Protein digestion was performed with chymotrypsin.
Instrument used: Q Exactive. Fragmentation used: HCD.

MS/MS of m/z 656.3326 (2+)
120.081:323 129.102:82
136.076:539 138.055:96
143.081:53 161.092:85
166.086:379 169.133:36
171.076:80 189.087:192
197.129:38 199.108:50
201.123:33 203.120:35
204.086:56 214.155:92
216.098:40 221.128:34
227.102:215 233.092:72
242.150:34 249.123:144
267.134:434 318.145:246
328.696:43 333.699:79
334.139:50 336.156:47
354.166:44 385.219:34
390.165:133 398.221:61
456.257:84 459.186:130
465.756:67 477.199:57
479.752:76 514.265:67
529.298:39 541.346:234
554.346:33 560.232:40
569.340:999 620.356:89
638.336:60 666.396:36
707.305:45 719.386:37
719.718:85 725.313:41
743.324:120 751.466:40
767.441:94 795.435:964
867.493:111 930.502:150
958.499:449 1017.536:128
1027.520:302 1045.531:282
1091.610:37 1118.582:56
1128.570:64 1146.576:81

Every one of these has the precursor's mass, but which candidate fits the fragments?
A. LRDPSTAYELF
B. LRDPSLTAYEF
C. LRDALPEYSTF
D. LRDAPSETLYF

Answer: C, LRDALPEYSTF.

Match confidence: very high
Fragment ions: imm F at 120.081, imm Y at 136.076, ST-CO internal at 161.092, y_1 at 166.086, ST-H2O internal at 171.076, ST internal at 189.087, PE-CO internal at 199.108, PE internal at 227.102, y_2-H2O at 249.123, y_2 at 267.134, b_6++ at 333.699, y_3-H2O at 336.156, y_3 at 354.166, b_3 at 385.219, PEY internal at 390.165, b_7++ at 398.221, b_4 at 456.257, PEYS internal at 477.199, b_8++ at 479.752, b_9-H2O++ at 514.265, a_5 at 541.346, b_5 at 569.340, b_6 at 666.396, y_6-H2O at 725.313, y_6 at 743.324, a_7 at 767.441, b_7 at 795.435, a_8 at 930.502, b_8 at 958.499, a_9 at 1017.536, b_9-H2O at 1027.520, b_9 at 1045.531, a_10 at 1118.582, b_10-H2O at 1128.570, b_10 at 1146.576